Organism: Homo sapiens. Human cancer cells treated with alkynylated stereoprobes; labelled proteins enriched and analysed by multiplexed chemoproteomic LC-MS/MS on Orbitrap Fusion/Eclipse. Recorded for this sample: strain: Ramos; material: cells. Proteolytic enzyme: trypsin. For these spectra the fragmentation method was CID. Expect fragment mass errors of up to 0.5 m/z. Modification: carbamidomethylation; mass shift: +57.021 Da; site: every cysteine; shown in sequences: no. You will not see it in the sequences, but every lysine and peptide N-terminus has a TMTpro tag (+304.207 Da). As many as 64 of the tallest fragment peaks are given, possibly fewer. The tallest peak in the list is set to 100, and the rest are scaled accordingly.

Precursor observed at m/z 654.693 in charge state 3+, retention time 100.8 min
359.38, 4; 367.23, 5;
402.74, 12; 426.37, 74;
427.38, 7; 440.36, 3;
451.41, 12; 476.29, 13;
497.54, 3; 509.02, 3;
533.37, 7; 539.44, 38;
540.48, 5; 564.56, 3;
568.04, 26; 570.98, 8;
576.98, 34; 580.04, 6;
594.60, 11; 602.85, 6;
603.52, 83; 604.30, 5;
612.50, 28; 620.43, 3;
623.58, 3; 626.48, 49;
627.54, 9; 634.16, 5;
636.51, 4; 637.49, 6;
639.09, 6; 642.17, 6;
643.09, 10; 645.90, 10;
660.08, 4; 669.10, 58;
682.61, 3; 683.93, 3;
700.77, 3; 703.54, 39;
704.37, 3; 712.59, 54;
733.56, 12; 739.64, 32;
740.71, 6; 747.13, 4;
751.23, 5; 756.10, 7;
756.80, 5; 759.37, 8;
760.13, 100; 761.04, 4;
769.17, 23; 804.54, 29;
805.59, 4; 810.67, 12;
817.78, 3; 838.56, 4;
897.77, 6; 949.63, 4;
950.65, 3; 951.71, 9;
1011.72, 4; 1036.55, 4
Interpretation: EDALAFNSAISLPGPR - almost certain, 99%
Theoretical neutral mass: 1961.0543 Da | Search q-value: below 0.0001 | Organism: Homo sapiens | Precursor neutral mass: 1961.057 Da
Ion assignments: 426.37 = y4, 539.44 = y5, 626.48 = y6, 739.64 = y7, 810.67 = y8, 897.77 = y9, 1011.72 = y10, 580.04 = y11(2+), 620.43 = b3, 733.56 = b4, 804.54 = b5, 951.71 = b6, 576.98 = b8(2+), 612.50 = b9(2+), 669.10 = b10(2+), 712.59 = b11(2+), 769.17 = b12(2+), 570.98 = y11-H2O(2+), 568.04 = b8-H2O(2+), 603.52 = b9-H2O(2+), 703.54 = b11-H2O(2+), 760.13 = b12-H2O(2+), 427.38 = y4 13C, 540.48 = y5 13C, 627.54 = y6 13C, 740.71 = y7 13C, 805.59 = b5 13C